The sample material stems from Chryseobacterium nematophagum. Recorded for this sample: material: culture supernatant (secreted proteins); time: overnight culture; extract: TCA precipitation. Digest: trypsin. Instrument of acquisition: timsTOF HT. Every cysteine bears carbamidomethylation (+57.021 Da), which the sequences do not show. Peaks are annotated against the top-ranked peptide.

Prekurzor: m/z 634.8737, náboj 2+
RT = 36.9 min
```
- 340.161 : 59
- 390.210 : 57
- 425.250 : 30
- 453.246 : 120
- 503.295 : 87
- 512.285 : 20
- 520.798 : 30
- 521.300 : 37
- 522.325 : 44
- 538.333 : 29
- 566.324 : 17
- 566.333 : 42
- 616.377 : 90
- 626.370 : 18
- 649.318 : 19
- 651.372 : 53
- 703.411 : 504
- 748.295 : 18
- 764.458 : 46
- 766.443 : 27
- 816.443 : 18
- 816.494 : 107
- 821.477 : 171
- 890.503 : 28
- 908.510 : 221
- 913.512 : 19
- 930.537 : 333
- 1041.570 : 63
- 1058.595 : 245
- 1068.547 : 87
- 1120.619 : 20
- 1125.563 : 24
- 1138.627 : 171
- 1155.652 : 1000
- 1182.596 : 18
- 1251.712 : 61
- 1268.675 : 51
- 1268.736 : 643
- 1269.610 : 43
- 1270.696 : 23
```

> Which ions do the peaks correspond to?
y3 +TNR	390.210
y4 +I	503.295
y5 +I	616.377
y6 +S	703.411
y7 +I	816.494
y8 +N	930.537
y9 +Q	1058.595
y10 +P	1155.652
b4	453.246
b5 +I	566.333
b7 +SI	766.443
y8-NH3	913.512
y9-NH3	1041.570
y9-H2O(2+)	520.798
y10-NH3	1138.627
a4	425.250
a5	538.333
precursor	1268.736
int(PQN)	340.161
y9-H2O(2+) M+1	521.300

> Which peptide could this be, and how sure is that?
#1 IPQNISIITNR | high
Probably mixed in: SGGCSGLEYVLK [z=2] - y4 522.325, y5 651.372, b8 748.295, y6 764.458, y7 821.477, y8 908.510, y9 1068.547, y10 1125.563